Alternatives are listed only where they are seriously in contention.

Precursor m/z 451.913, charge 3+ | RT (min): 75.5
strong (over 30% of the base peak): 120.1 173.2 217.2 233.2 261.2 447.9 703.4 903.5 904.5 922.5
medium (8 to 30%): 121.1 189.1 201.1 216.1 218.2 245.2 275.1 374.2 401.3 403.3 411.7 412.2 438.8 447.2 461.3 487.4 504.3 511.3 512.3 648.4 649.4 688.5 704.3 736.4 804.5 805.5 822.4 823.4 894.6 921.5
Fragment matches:
| m/z | ion |
|---|---|
| 189.1 | y2 |
| 261.2 | b2 |
| 374.2 | b3 |
| 511.3 | b4 |
| 648.4 | b5 |
| 822.4 | b7 |
| 412.2 | b7++ |
| 275.1 | b7+++ |
| 921.5 | b8 |
| 461.3 | b8++ |
| 804.5 | b7-H2O |
| 903.5 | b8-H2O |
| 233.2 | a2 |
| 120.1 | imm. F |
Shortlist:
1. IFLHHSSVPFVA: high
Elemental formula: C66H96N16O15 | Monoisotopic mass: 1352.7241 Da | Intensity explained: 32% | Bonds covered: 7 of 11 | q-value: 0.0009 | Measured neutral mass: 1352.717 Da | Order taken from the database: I1-F2, P9-F10, V11-A12

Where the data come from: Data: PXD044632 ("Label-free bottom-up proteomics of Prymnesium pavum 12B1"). The sample originates from Prymnesium parvum. Recorded for this sample: strain: 12B1; material: lyophilized cell pellet; extract: tryptic peptides (urea/SDS lysate). Proteins were digested with trypsin. Instrument: Orbitrap Fusion, HCD. MS2 resolution: low (0.5 m/z tolerance).